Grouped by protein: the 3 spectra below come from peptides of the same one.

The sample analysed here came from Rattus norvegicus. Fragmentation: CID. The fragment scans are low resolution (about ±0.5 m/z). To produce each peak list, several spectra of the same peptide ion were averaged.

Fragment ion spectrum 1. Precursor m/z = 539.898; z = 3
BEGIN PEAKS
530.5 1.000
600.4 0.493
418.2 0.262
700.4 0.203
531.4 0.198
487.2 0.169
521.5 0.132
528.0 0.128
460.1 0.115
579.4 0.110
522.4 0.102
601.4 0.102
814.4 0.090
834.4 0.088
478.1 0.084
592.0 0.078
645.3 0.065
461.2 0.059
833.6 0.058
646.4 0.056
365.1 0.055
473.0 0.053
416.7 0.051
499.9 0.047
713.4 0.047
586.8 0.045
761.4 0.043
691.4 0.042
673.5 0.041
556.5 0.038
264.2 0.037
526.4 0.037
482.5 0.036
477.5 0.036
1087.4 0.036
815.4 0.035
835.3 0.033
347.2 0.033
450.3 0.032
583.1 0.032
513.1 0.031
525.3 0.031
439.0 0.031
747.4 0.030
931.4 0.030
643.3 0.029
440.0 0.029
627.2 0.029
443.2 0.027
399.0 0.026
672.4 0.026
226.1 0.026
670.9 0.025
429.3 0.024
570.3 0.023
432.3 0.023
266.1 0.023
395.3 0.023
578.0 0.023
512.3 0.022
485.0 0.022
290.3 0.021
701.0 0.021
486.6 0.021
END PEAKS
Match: DCNKPSPDDDIQDR - 99%
Peak annotations: 290.3 (y2+), 418.2 (y3+), 761.4 (y6+), 530.5 (y9++), 579.4 (y10++), 643.3 (y11++), 700.4 (y12++), 645.3 (b6+), 1087.4 (b10+), 600.4 (b11++), 443.2 (b4-H2O+)

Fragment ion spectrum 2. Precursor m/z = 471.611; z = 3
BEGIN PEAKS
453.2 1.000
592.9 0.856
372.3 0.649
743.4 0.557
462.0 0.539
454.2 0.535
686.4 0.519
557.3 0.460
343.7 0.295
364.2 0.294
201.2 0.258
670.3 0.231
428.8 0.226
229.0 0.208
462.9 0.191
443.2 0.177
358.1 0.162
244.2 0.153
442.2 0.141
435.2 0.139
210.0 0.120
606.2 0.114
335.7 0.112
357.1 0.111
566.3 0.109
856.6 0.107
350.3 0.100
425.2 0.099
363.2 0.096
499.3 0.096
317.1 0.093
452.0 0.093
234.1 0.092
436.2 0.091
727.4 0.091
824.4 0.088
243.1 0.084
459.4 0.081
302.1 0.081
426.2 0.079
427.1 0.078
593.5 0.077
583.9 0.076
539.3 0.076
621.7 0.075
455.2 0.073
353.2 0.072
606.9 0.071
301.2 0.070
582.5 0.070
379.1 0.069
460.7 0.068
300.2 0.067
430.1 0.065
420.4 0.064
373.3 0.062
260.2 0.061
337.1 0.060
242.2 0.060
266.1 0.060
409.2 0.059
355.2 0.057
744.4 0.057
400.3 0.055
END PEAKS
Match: DIASGLIGPLILCK - 99%
Peak annotations: 363.2 (y3+), 686.4 (y6+), 343.7 (y6++), 743.4 (y7+), 372.3 (y7++), 856.6 (y8+), 428.8 (y8++), 592.9 (y12++), 229.0 (b2+), 300.2 (b3+), 670.3 (b7+), 335.7 (b7++), 727.4 (b8+), 364.2 (b8++), 824.4 (b9+), 582.5 (b12++), 539.3 (b6-H2O+), 355.2 (b8-H2O++), 557.3 (b6+ or y11++), 744.4 (y7+ 13C)

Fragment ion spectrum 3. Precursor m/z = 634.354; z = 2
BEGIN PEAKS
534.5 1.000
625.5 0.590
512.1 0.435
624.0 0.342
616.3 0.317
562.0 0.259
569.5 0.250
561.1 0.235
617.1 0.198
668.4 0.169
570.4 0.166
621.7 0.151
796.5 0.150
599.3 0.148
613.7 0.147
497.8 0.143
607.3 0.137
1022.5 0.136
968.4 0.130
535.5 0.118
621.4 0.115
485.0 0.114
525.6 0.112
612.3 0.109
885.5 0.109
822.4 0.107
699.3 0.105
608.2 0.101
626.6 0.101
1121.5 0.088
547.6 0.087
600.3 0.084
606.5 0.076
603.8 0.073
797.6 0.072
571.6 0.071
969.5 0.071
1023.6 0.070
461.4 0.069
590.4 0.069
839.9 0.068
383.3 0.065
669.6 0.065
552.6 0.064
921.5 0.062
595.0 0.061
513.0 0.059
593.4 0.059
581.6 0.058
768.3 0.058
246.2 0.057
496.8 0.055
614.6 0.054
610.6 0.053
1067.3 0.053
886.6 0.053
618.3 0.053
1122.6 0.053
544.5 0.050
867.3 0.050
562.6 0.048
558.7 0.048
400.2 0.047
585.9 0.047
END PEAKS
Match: AEVGDKVSVHVK - 99%
Peak annotations: 246.2 (y2+), 383.3 (y3+), 569.5 (y5+), 668.4 (y6+), 796.5 (y7+), 968.4 (y9+), 485.0 (y9++), 534.5 (y10++), 599.3 (y11++), 600.3 (b6+), 699.3 (b7+), 885.5 (b9+), 1022.5 (b10+), 512.1 (b10++), 1121.5 (b11+), 768.3 (b8-H2O+), 625.5 (prec-H2O++), 669.6 (y6+ 13C), 797.6 (y7+ 13C), 886.6 (b9+ 13C), 969.5 (y9+ 13C), 1023.6 (b10+ 13C), 1122.6 (b11+ 13C)

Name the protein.
Ceruloplasmin (Cp, P13635).

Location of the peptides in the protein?
AEVGDKVSVHVK (99-110), DIASGLIGPLILCK (187-200), DCNKPSPDDDIQDR (355-368).

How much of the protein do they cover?
The protein has 1059 residues and they cover 40 of them (4%).